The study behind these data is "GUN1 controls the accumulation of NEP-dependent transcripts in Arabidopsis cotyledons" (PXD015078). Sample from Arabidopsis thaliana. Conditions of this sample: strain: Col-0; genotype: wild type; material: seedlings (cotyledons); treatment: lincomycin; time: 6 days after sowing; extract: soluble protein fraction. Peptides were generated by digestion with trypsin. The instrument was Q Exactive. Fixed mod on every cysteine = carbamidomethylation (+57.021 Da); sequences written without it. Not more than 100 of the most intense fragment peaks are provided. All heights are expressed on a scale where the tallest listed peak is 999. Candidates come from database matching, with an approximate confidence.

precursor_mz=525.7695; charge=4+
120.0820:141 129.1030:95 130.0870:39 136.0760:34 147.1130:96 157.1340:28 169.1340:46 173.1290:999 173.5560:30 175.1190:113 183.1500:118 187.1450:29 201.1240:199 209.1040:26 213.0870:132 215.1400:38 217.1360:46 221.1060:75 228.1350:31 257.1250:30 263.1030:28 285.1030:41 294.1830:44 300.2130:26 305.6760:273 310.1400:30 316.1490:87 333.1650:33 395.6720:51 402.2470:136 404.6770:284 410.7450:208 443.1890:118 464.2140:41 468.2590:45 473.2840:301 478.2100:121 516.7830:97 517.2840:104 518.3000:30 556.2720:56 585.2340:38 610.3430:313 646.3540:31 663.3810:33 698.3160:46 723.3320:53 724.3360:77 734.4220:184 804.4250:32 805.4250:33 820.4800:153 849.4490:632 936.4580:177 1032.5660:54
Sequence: M[Oxidation]HTLGHDFIPDPIHAGGLR
Est. probability: 99%
Runners-up: nothing close
Modified residues: oxidation on M1
Mass error: +5.6 ppm
Explained intensity: 54%
Cleavages seen: 10 of 18
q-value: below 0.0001
Neutral mass: 2099.049 Da
Interpreted peaks:
y1 175.1190
y4 402.2470
y5 473.2840
y6 610.3430
y6++ 305.6760
y8 820.4800
y8++ 410.7450
y9++ 468.2590
y10 1032.5660
y10++ 516.7830
b2 285.1030
b7++ 404.6770
b8++ 478.2100
y16-NH3++ 849.4490
b2-CH4SO 221.1060
b7-H2O++ 395.6720
TL-CO internal 187.1450
HA internal 209.1040
PD internal 213.0870
TL internal 215.1400
GGL internal 228.1350
DF internal 263.1030
PDP internal 310.1400
immonium F 120.0820
y10++ iso1 517.2840